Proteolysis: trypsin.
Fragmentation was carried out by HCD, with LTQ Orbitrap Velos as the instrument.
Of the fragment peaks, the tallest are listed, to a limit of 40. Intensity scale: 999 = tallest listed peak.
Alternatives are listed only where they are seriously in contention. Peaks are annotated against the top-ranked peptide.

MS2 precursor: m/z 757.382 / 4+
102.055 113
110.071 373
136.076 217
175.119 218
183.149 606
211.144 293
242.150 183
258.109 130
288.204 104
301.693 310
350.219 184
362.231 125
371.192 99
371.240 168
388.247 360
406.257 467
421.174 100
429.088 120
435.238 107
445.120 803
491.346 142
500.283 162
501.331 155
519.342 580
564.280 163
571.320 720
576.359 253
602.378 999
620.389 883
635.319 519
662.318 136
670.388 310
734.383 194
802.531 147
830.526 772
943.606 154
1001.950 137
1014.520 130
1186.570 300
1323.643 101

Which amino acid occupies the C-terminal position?
R, arginine.

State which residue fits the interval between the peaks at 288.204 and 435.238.
The spacing of 147.034 matches methionine (M) with oxidation, whose residue mass is 147.035.

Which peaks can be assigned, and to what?
y1 at 175.12, y2 at 288.20, y3 at 435.24, y4 at 564.28, y5 at 635.32, y6 at 734.38, b1 at 406.26, b2 at 519.34, b3 at 620.39, b5 at 830.53, b6 at 943.61, y3-CH4SO at 371.24, y4-CH4SO at 500.28, y5-CH4SO at 571.32, y6-CH4SO at 670.39, y9-CH4SO at 1014.52, y11-CH4SO at 1186.57, b2-H2O at 501.33, b3-H2O at 602.38, a2 at 491.35, a5 at 802.53, internal PI-CO at 183.15, internal PI at 211.14, internal IQ at 242.15, internal QE at 258.11, internal IQE at 371.19, internal QEY at 421.17, E immonium at 102.06, H immonium at 110.07, Y immonium at 136.08

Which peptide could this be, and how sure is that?
[iTRAQ8plex]-TLTPIIQEYFEHGDTNEVAEM[Oxidation]LR, high

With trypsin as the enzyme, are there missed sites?
None.